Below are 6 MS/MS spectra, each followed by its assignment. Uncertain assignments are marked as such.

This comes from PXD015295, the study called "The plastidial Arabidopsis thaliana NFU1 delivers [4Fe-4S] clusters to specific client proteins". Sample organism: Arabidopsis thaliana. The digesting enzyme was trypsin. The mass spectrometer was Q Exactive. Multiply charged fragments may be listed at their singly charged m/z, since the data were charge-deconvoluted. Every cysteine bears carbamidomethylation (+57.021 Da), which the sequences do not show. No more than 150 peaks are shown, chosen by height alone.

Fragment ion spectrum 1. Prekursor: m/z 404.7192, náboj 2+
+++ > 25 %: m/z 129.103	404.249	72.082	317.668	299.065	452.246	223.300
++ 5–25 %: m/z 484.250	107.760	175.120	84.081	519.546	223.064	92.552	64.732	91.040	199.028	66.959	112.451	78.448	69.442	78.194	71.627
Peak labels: none
Peptide: no confident match
Measured neutral mass: 807.424 Da

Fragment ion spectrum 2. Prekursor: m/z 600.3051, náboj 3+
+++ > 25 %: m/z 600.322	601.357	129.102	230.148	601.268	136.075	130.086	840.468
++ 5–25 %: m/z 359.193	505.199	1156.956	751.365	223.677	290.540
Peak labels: {"840.468": "y7", "230.148": "b2 +TK", "359.193": "b3 +E", "129.102": "y1-H2O", "130.086": "y1-NH3", "601.268": "PLM[Oxidation]NE internal"}
Peptide: TKEPLM[Oxidation]NEETINHVK
Match probability: 0.60
Measured neutral mass: 1797.893 Da

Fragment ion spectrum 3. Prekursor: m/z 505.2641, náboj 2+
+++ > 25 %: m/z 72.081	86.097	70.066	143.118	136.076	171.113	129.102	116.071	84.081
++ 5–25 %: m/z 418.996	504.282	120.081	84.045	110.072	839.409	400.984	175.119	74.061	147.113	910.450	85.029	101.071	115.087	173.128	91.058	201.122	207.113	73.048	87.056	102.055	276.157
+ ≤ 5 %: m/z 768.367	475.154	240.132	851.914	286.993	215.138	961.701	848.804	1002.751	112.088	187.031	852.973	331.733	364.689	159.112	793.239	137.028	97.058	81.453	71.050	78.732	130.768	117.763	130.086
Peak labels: {"147.113": "y1 +K", "276.157": "y2 +E", "768.367": "y6", "839.409": "y7 +A", "910.450": "y8 +A", "171.113": "b2 +VA", "129.102": "y1-H2O", "130.086": "y1-NH3", "143.118": "a2", "215.138": "TI internal", "72.081": "Imm-V", "74.061": "Imm-T", "84.045": "Imm-E-H2O", "84.081": "Imm-K-NH3", "86.097": "Imm-L/I", "102.055": "Imm-E", "136.076": "Imm-Y"}
Peptide: VAAYDTIEK
Match probability: 0.75
Measured neutral mass: 1008.514 Da

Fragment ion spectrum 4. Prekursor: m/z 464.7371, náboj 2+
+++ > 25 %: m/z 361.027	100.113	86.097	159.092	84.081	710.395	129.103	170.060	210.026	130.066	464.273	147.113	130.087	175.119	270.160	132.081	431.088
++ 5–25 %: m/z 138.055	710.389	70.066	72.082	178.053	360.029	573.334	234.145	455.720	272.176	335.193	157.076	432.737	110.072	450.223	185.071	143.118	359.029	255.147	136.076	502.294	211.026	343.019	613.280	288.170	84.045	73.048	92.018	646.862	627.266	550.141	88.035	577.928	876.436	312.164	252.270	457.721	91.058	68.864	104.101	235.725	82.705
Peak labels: none
Peptide: none found
Measured neutral mass: 927.460 Da

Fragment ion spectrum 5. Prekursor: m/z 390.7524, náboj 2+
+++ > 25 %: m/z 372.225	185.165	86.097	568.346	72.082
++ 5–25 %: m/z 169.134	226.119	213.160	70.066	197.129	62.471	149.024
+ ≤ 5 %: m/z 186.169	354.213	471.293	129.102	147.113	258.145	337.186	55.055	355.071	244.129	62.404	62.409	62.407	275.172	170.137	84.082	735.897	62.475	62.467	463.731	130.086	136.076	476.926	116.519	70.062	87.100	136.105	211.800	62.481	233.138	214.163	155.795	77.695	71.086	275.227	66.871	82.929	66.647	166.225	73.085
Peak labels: {"147.113": "y1 +K", "275.172": "y2 +Q", "372.225": "y3 +P", "471.293": "y4 +V", "568.346": "y5 +P", "213.160": "b2 +VL", "129.102": "y1-H2O", "130.086": "y1-NH3", "258.145": "y2-NH3", "354.213": "y3-H2O", "185.165": "a2", "169.134": "PV-CO internal", "197.129": "PV internal", "226.119": "PQ internal", "70.066": "Imm-P", "72.082": "Imm-V", "84.082": "Imm-K-NH3", "86.097": "Imm-L/I", "73.085": "Imm-V M+1", "87.100": "Imm-L/I M+1", "170.137": "PV-CO internal M+1", "186.169": "a2 M+1", "214.163": "b2 M+1"}
Peptide: VLPVPQK
Match probability: 0.85
Measured neutral mass: 779.490 Da

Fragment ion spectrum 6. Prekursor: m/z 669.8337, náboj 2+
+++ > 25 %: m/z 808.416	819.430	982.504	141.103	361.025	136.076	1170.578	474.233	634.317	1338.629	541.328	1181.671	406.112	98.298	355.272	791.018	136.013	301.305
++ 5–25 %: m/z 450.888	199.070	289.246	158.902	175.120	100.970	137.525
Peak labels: none
Peptide: no peptide assigned
Measured neutral mass: 1337.653 Da